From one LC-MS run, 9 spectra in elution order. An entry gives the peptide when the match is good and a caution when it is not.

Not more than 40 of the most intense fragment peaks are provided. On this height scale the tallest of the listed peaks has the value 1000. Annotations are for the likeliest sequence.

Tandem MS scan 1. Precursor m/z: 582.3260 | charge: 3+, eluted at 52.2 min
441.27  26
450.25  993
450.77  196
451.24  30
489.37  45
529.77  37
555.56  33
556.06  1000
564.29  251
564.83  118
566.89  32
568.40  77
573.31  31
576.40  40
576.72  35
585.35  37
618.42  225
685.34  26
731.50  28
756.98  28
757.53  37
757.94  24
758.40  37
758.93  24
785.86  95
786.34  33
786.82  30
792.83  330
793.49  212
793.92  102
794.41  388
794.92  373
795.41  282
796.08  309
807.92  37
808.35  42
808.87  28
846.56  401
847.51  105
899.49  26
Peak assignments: 585.35 (y5+); 899.49 (y8+ +SAR); 450.25 (y8++); 564.29 (y10++ +LN(+0.98)); 489.37 (b2+ +(+304.21)-AL); 618.42 (b3+ +E); 731.50 (b4+ +L); 846.56 (b5+ +N(+0.98)); 757.53 (b11++); 785.86 (b12++ +G); 847.51 (b5+ isotope)
Sequence: (+304.21)-ALELN(+0.98)SARPQQGR - 99%
PTMs: a TMTpro tag on the N-terminus and deamidation on N5 | Formula: C67[13C]7H126N22[15N]2O24 | Calculated mass: 1743.9552 Da | Bonds covered: 7 of 12 | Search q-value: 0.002 | Stretches of unproven order: A1-L2, S6-R8, P9-Q11

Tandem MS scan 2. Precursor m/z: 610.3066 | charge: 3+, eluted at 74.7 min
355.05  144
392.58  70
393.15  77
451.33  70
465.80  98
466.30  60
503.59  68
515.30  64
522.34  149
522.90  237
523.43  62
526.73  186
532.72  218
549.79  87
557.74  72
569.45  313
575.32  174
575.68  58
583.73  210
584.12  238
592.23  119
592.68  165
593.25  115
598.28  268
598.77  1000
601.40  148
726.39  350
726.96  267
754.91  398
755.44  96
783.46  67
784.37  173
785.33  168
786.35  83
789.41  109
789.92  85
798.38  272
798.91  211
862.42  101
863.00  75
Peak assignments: 783.46 (b4+); 584.12 (b7++ +FVH); 726.39 (b10++ +DGL); 754.91 (b11++ +G); 798.38 (b12++ +S); 862.42 (b13++ +Q); 789.41 (b12-H2O++)
Sequence: (+304.21)-TTFEFVHDGLGSQS - 85%
PTMs: a TMTpro tag on the N-terminus | Formula: C75[13C]7H122N18[15N]2O27 | Calculated mass: 1827.8964 Da | Bonds covered: 6 of 13 | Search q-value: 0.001 | Specificity: one end was not made by the enzyme | Stretches of unproven order: T1-E4, F5-H7, D8-L10

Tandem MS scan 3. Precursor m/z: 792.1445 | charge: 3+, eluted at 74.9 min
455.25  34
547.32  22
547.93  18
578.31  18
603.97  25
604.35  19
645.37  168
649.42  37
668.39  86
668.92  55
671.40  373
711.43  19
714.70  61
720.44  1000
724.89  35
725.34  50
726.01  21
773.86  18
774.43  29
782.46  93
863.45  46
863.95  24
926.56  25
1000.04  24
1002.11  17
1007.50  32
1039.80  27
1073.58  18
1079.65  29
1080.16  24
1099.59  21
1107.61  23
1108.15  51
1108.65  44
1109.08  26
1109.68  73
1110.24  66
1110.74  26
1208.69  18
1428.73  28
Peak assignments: 649.42 (y3+ +K(+304.21)PT); 926.56 (y5+ +NY); 1039.80 (y6+ +L); 547.32 (b5++); 603.97 (b6++ +L); 863.45 (b10++); 1079.65 (b11++ +K(+304.21)); 720.44 (b11+++)
Sequence: (+304.21)-GK(+304.21)DLALELNYK(+304.21)PT - 90%
PTMs: a TMTpro tag on the N-terminus, a TMTpro tag on K2 and a TMTpro tag on K11 | Formula: C90[13C]21H183N19[15N]6O30 | Calculated mass: 2373.4089 Da | Bonds covered: 6 of 12 | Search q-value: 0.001 | Specificity: one end was not made by the enzyme | Stretches of unproven order: G1-A5, N9-Y10, P12-T13

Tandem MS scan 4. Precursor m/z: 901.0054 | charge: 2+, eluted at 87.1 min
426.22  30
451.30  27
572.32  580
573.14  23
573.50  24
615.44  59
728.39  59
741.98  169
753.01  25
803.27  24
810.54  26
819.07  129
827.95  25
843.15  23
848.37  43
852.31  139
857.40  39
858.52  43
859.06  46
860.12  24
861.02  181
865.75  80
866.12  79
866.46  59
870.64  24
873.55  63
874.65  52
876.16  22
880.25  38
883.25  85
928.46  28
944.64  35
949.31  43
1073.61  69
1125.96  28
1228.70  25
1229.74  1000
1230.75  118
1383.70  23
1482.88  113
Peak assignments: 572.32 (y6+); 728.39 (y8+ +GV); 857.40 (y9+ +E); 928.46 (y10+ +A); 873.55 (b6+); 944.64 (b7+ +A); 1073.61 (b8+ +E); 1229.74 (b10+ +GV); 1383.70 (b12+ +PG); 1482.88 (b13+ +V); 573.14 (y6+ isotope); 1230.75 (b10+ isotope)
Sequence: (+304.21)-ALDGIVAEGVPGVTAQ - 90%
PTMs: a TMTpro tag on the N-terminus | Formula: C73[13C]7H134N18[15N]2O26 | Calculated mass: 1799.9954 Da | Bonds covered: 6 of 15 | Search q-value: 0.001 | Specificity: one end was not made by the enzyme | Stretches of unproven order: A1-V6, G9-V10, P11-G12, T14-Q16

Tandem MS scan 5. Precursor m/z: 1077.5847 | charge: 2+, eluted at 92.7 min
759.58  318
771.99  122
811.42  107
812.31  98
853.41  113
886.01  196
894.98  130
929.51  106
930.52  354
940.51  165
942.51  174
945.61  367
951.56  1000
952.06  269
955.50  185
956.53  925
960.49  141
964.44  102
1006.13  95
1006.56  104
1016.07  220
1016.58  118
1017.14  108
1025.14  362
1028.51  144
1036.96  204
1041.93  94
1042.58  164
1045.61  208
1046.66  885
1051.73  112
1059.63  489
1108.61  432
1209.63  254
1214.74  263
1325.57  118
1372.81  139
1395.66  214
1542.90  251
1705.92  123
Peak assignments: 940.51 (y9+); 1108.61 (y11+ +PA); 1209.63 (y12+ +T); 1395.66 (y14+ +GE); 759.58 (b4+); 945.61 (b6+ +GE); 1046.66 (b7+ +T); 1214.74 (b9+ +PA); 1372.81 (b11+ +GT); 1542.90 (b13+ +GI); 1705.92 (b14+ +Y)
Sequence: (+304.21)-LELVGETPAGTGIYTIES - 90%
PTMs: a TMTpro tag on the N-terminus | Formula: C90[13C]7H157N19[15N]2O33 | Calculated mass: 2153.1428 Da | Bonds covered: 7 of 17 | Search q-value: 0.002 | Specificity: one end was not made by the enzyme | Stretches of unproven order: L1-V4, G5-E6, P8-A9, G10-T11, G12-I13, T15-S18

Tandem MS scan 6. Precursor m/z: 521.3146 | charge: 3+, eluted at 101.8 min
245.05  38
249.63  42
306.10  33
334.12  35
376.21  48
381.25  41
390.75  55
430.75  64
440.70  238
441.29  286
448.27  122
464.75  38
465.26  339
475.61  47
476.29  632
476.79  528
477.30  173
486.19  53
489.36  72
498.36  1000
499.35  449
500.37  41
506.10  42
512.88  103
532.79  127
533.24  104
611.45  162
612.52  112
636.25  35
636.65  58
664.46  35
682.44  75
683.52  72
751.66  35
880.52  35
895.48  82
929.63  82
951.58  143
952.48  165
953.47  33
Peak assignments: 498.36 (y4+); 611.45 (y5+ +L); 682.44 (y6+ +A); 376.21 (b1+ +(+304.21)-A); 489.36 (b2+ +L); 880.52 (b5+ +FDE); 440.70 (b5++); 951.58 (b6+ +A); 476.29 (b6++); 532.79 (b7++ +L); 499.35 (y4+ isotope)
Sequence: (+304.21)-ALFDEALPLLR - 99%
PTMs: a TMTpro tag on the N-terminus | Formula: C67[13C]7H121N15[15N]2O19 | Calculated mass: 1560.9200 Da | Bonds covered: 5 of 10 | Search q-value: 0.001 | Specificity: one end was not made by the enzyme | Stretches of unproven order: F3-E5, P8-R11

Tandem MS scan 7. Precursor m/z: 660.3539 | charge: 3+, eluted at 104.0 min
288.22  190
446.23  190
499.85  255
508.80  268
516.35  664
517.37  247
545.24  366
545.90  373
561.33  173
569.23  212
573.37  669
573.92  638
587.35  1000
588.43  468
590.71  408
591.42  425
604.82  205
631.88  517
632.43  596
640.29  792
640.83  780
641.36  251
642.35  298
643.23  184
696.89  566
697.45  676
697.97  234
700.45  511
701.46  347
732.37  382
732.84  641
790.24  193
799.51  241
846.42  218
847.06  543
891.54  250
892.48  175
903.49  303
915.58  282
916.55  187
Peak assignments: 288.22 (y2+ +LR); 516.35 (y4+ +DL); 587.35 (y5+ +A); 700.45 (y6+ +L); 799.51 (y7+ +V); 545.24 (y9++ +C(+57.02)E); 891.54 (b6+); 590.71 (b8++ +C(+57.02)E); 640.29 (b9++ +V); 696.89 (b10++ +L); 732.84 (b11++ +A); 790.24 (b12++ +D); 846.42 (b13++ +L); 517.37 (y4+ isotope); 588.43 (y5+ isotope); 892.48 (b6+ isotope)
Sequence: (+304.21)-GLTDAEC(+57.02)EVLADLLR - 90%
PTMs: a TMTpro tag on the N-terminus and carbamidomethylation on C7 | Formula: C78[13C]7H144N20[15N]2O29S | Calculated mass: 1978.0366 Da | Bonds covered: 7 of 14 | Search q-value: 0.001 | Specificity: one end was not made by the enzyme | Stretches of unproven order: G1-E6, C7-E8, L14-R15

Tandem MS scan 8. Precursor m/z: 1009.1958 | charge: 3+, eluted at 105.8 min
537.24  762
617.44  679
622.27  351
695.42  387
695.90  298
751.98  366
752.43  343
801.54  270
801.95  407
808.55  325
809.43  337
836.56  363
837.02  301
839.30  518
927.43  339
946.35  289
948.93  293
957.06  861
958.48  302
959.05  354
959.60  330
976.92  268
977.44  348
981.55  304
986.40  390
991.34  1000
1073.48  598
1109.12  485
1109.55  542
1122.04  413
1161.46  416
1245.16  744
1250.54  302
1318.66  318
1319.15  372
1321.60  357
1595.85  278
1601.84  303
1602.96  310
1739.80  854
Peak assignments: 537.24 (y5+); 836.56 (y8+ +ADI); 1109.55 (y11+ +DGT); 617.44 (b3+ +(+304.21)-LAQ); 1601.84 (b13+); 801.95 (b13++); 837.02 (b14++ +A); 958.48 (b16++ +NE); 1318.66 (b23++); 1602.96 (b13+ isotope)
Sequence: (+304.21)-LAQPPAGFGVFLVANEDGTADIFTGGR picked at isotope +1 - 45%; or (+304.21)-LAQPPAGFGVFLVAN(+0.98)EDGTADIFTGGR - 10%

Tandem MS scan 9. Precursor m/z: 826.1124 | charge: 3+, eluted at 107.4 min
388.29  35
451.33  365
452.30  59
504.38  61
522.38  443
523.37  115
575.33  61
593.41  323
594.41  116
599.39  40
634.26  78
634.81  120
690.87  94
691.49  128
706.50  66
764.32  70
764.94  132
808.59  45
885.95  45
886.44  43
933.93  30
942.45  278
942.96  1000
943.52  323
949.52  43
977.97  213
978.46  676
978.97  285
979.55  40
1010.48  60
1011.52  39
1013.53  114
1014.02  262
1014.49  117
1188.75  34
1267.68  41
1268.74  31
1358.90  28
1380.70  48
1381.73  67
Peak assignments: 451.33 (y1+ +K(+304.21)); 522.38 (y2+ +A); 593.41 (y3+ +A); 706.50 (y4+ +L); 949.52 (y6+ +DQ); 1010.48 (b7+); 1267.68 (b9+ +QE); 634.26 (b9++); 1380.70 (b10+ +L); 690.87 (b10++); 885.95 (b13++ +FDQ); 942.96 (b14++ +L); 978.46 (b15++ +A); 504.38 (y2-H2O+); 575.33 (y3-H2O+); 1013.53 (b16++ or y15-H2O++); 452.30 (y1+ isotope); 523.37 (y2+ isotope); 594.41 (y3+ isotope); 1011.52 (b7+ isotope); 1268.74 (b9+ isotope)
Sequence: (+304.21)-AGYADEVQELFDQLAAK(+304.21) - 85%
PTMs: a TMTpro tag on the N-terminus and a TMTpro tag on K17 | Formula: C99[13C]14H176N22[15N]4O35 | Calculated mass: 2475.3143 Da | Bonds covered: 8 of 16 | Stretches of unproven order: A1-V7, Q8-E9, D12-Q13

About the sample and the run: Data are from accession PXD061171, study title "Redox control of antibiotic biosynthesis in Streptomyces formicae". Derived from Streptomyces formicae. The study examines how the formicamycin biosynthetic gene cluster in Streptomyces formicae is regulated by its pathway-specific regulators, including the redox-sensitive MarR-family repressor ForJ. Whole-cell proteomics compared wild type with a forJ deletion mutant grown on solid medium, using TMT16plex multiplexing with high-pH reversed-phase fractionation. Sample details: material: whole-cell biomass; medium: SFM agar; time: 5 days growth. The digest was prepared with trypsin. Instrument: Orbitrap Eclipse (fragmentation by CID). Fragment m/z values are accurate only to about 0.5.